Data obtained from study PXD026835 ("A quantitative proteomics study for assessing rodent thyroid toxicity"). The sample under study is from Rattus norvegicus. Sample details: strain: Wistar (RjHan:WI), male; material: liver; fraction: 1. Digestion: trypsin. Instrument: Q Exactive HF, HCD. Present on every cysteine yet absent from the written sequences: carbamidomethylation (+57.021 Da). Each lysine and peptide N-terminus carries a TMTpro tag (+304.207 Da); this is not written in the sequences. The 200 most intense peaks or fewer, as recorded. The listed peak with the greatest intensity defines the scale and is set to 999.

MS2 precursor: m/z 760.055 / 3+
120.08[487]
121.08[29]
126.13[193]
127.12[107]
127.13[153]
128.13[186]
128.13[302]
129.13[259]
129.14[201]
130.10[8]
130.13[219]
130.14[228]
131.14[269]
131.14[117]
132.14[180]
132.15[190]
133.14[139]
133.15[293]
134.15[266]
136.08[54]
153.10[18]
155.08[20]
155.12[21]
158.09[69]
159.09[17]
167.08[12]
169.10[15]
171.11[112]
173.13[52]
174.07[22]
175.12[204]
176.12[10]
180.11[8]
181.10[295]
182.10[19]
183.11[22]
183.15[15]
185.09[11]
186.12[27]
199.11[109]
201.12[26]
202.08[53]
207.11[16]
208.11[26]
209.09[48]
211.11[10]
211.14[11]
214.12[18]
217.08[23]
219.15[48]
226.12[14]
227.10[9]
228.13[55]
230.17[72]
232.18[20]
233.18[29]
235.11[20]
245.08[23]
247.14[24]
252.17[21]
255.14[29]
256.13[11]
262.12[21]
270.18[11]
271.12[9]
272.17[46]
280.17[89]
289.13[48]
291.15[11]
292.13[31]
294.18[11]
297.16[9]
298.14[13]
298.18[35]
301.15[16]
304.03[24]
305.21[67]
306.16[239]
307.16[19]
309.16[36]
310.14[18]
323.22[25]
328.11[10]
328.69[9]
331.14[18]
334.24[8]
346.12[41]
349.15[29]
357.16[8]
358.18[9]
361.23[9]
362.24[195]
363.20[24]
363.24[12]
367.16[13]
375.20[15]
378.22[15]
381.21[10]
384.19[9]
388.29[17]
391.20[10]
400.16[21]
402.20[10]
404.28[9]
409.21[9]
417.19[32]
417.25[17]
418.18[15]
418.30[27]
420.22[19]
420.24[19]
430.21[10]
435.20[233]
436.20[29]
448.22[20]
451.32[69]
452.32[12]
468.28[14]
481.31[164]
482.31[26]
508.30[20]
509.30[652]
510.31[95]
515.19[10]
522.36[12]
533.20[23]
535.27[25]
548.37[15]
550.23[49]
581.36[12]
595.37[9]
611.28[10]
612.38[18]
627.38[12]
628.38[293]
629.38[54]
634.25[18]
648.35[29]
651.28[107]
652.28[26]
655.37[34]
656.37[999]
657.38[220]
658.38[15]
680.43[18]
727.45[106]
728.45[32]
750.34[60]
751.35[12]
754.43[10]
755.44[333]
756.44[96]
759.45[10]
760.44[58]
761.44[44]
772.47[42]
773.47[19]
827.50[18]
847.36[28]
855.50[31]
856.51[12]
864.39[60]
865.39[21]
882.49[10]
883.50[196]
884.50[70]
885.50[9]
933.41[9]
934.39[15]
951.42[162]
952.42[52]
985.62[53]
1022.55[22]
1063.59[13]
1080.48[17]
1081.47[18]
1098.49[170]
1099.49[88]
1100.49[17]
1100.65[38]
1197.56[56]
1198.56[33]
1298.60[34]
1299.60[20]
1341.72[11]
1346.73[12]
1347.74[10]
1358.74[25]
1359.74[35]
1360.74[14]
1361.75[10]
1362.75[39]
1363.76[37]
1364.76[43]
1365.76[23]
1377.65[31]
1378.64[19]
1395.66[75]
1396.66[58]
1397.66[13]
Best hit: GFFVQPTVFSNVTDEMR
Conf.: high
Theoretical neutral mass: 2277.1424 Da | Precursor neutral mass: 2277.143 Da
Fragment annotation: 175.12 [y1], 306.16 [y2], 435.20 [y3], 550.23 [y4], 651.28 [y5], 750.34 [y6], 864.39 [y7], 951.42 [y8], 1098.49 [y9], 1197.56 [y10], 1298.60 [y11], 1395.66 [y12], 362.24 [b1], 509.30 [b2], 656.37 [b3], 755.44 [b4], 883.50 [b5], 158.09 [y1-NH3], 289.13 [y2-NH3], 417.19 [y3-H2O], 418.18 [y3-NH3], 533.20 [y4-NH3], 634.25 [y5-NH3], 367.16 [y6-NH3^2], 847.36 [y7-NH3], 933.41 [y8-H2O], 934.39 [y8-NH3], 1080.48 [y9-H2O], 1081.47 [y9-NH3], 1377.65 [y12-H2O], 1063.59 [b7-H2O], 334.24 [a1], 481.31 [a2], 628.38 [a3], 727.45 [a4], 855.50 [a5], 171.11 [PT-CO internal], 173.13 [TV-CO internal], 181.10 [PT-H2O internal], 183.11 [TV-H2O internal], 186.12 [NV-CO internal], 199.11 [PT internal], 201.12 [TV internal], 202.08 [SN internal], 207.11 [FS-CO internal], 214.12 [NV internal], 217.08 [TD internal], 219.15 [FV-CO internal], 226.12 [QP internal], 228.13 [VQ internal], 235.11 [FS internal], 245.08 [DE internal], 247.14 [FV internal], 280.17 [PTV-H2O internal], 298.18 [PTV internal], 301.15 [SNV internal], 328.11 [TDE-H2O internal], 331.14 [FSN-H2O internal], 346.12 [TDE internal], 349.15 [FSN internal], 375.20 [FVQ internal], 402.20 [SNVT internal], 448.22 [VFSN internal], 120.08 [imm(F)], 305.21 [tag ion], 126.13 [reporter ion], 127.12 [reporter ion], 127.13 [reporter ion], 128.13 [reporter ion], 128.13 [reporter ion], 129.13 [reporter ion], 129.14 [reporter ion], 130.13 [reporter ion], 130.14 [reporter ion], 131.14 [reporter ion], 131.14 [reporter ion], 132.14 [reporter ion], 132.15 [reporter ion], 133.14 [reporter ion], 133.15 [reporter ion], 134.15 [reporter ion], 121.08 [imm(F) M+1], 176.12 [y1 M+1], 182.10 [PT-H2O internal M+1], 307.16 [y2 M+1], 363.24 [b1 M+1], 436.20 [y3 M+1], 482.31 [a2 M+1], 510.31 [b2 M+1], 629.38 [a3 M+1], 652.28 [y5 M+1], 657.38 [b3 M+1], 658.38 [b3 M+2], 728.45 [a4 M+1], 751.35 [y6 M+1], 756.44 [b4 M+1], 856.51 [a5 M+1], 865.39 [y7 M+1], 884.50 [b5 M+1], 885.50 [b5 M+2], 952.42 [y8 M+1], 1099.49 [y9 M+1], 1100.49 [y9 M+2], 1198.56 [y10 M+1], 1299.60 [y11 M+1], 1378.64 [y12-H2O M+1], 1396.66 [y12 M+1], 1397.66 [y12 M+2]